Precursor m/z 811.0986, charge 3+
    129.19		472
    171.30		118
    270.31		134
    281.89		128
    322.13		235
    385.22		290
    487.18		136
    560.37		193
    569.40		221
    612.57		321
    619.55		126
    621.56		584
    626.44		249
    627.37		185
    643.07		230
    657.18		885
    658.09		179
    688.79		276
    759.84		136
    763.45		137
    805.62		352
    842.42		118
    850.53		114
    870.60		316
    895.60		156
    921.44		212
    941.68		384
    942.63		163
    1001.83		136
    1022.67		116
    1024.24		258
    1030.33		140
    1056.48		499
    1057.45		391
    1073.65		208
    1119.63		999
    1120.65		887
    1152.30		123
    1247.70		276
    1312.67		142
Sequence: RLDALGPFADKGAPTASGLAAEFR
Reliability: confident, 99%
PTMs: none | Calculated mass: 2430.2656 Da | Explained intensity: 78% | Bond coverage: 15 of 23 | Order not fixed by the main ion series: R1-L2, A4-L5, P7-F8, G18-E22, F23-R24
Fragment matches:
129.19 → a(1)
270.31 → b(2)
322.13 → y(2)
385.22 → b(3)
560.37 → y(11)^2
569.40 → b(5)
612.57 → b(12)-H2O^2
621.56 → b(12)^2
626.44 → b(6)
657.18 → b(13)^2
688.79 → y(14)^2
763.45 → y(7)
850.53 → y(8)
870.60 → b(8)
921.44 → y(9)
941.68 → b(9)
942.63 → b(9) iso1
1022.67 → y(10)
1024.24 → y(21)^2
1056.48 → b(10)
1057.45 → b(10) iso1
1119.63 → y(11)
1120.65 → y(11) iso1
1247.70 → y(13)
1312.67 → b(13)

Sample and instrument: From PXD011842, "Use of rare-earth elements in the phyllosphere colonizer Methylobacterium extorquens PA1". Sampled organism(s): Methylorubrum extorquens PA1. The peptides come from proteins digested with trypsin. Precursors were fragmented using HCD; instrument: Orbitrap Fusion. Expect fragment mass errors of up to 0.5 m/z.